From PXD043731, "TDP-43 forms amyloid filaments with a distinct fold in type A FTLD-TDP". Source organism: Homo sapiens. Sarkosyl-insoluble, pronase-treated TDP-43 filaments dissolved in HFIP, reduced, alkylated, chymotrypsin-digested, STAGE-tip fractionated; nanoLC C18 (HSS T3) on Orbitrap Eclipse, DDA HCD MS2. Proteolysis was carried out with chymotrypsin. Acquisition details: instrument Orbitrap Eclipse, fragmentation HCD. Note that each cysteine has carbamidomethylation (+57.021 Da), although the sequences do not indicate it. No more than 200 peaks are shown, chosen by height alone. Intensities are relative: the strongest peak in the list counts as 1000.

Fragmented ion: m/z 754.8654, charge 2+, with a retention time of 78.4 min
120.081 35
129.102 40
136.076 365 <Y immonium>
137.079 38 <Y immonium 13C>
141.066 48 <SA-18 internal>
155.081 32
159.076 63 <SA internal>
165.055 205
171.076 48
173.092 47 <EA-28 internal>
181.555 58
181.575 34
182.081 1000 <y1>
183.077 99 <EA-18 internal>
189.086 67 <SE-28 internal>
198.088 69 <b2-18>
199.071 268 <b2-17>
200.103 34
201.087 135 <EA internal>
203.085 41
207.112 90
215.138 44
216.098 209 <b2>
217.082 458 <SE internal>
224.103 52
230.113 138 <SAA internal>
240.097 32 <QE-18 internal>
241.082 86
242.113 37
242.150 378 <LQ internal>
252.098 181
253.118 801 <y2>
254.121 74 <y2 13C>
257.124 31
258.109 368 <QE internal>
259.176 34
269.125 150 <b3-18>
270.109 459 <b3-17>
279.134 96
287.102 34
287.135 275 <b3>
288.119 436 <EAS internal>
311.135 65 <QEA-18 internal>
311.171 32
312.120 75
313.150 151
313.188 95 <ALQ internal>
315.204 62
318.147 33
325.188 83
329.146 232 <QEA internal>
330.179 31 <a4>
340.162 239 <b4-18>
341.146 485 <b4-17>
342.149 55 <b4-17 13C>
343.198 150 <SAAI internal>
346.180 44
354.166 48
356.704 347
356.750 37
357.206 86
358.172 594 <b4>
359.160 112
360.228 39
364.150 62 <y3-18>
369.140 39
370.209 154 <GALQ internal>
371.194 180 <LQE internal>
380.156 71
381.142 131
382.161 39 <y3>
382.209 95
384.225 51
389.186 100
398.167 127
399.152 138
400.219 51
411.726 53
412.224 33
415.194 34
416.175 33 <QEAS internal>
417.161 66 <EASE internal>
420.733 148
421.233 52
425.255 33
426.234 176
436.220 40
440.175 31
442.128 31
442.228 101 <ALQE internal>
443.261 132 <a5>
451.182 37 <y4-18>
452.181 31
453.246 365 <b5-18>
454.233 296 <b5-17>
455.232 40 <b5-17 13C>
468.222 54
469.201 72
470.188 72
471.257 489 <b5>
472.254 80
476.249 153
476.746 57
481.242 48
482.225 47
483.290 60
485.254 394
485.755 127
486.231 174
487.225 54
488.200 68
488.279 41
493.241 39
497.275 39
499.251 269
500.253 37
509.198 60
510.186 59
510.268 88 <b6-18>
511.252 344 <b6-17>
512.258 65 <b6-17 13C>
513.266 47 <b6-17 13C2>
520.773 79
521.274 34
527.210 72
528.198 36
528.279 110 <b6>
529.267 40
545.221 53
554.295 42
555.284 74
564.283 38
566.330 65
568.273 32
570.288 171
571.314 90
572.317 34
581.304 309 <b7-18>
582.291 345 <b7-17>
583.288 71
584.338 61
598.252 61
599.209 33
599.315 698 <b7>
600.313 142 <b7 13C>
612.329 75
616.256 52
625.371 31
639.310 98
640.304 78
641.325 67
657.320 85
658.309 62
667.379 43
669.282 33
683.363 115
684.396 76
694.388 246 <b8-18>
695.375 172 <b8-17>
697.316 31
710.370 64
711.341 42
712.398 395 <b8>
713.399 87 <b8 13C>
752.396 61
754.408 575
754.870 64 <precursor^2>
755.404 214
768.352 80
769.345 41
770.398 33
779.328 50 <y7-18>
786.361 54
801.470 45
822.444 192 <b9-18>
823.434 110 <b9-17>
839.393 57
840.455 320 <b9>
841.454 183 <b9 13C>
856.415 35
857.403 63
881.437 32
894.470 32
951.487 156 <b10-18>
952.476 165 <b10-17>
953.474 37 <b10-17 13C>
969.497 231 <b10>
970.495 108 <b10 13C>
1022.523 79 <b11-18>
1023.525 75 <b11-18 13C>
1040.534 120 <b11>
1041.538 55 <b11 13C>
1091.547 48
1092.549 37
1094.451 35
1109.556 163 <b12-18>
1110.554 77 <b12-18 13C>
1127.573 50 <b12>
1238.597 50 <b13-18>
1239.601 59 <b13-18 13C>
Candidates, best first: {"QSAAIGALQEASEAY": "firm"}
Modified residues: none
Calculated monoisotopic mass: 1507.7155 Da
Error: +0.5 ppm
Bond coverage: 13 of 14
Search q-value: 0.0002
Neutral mass: 1507.716 Da
Residues the ladder does not order: Q1-S2